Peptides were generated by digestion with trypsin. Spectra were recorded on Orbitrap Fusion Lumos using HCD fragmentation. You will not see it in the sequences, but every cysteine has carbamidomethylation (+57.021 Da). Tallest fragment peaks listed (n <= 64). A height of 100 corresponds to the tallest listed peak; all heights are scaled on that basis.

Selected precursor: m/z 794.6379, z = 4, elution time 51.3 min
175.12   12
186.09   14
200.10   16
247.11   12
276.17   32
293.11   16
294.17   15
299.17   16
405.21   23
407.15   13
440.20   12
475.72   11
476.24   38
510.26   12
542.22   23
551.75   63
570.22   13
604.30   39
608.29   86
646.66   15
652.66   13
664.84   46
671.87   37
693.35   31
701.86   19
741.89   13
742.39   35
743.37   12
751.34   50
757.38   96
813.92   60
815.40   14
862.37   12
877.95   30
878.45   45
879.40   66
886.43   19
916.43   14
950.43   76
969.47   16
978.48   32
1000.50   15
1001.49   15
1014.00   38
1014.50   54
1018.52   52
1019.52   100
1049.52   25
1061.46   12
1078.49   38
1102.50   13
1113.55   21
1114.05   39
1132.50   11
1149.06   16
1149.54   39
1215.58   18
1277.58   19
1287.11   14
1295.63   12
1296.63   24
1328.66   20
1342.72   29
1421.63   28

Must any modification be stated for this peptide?
Yes. To be listed: oxidation on M24.

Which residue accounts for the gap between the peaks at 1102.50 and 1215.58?
They sit 113.08 apart, and that matches leucine or isoleucine (L/I) (residue mass 113.08).

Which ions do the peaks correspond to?
* 175.12 = y1
* 276.17 = y2
* 405.21 = y3
* 476.24 = y4
* 604.30 = y5
* 751.34 = y6
* 879.40 = y7
* 440.20 = y7++
* 950.43 = y8
* 475.72 = y8++
* 1078.49 = y9
* 1277.58 = y12
* 1421.63 = y14
* 294.17 = b2
* 916.43 = b7
* 1102.50 = b9
* 551.75 = b9++
* 1215.58 = b10
* 608.29 = b10++
* 1328.66 = b11
* 664.84 = b11++
* 693.35 = b12++
* 757.38 = b13++
* 813.92 = b14++
* 877.95 = b15++
* 978.48 = b18++
* 652.66 = b18+++
* 1014.00 = b19++
* 1049.52 = b20++
* 1113.55 = b21++
* 1149.06 = b22++
* 862.37 = y7-NH3
* 886.43 = y8-CH4SO
* 1061.46 = y9-NH3
* 1132.50 = y10-NH3
* 969.47 = b18-H2O++
* 186.09 = int GQ
* 200.10 = int AQ
* 299.17 = int LGQ
* 878.45 = b15++ isotope
* 1014.50 = b19++ isotope
* 1114.05 = b21++ isotope

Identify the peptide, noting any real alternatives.
RHHQEEVGELLGQIQGSGAAQAQM(ox)QAETR - 99%
Probably co-isolated: YEGGYPALTEVM(ox)NK (2+, m/z 794.37): b2 293.11, b4 407.15, b5 570.22, y9 1018.52, y12 1295.63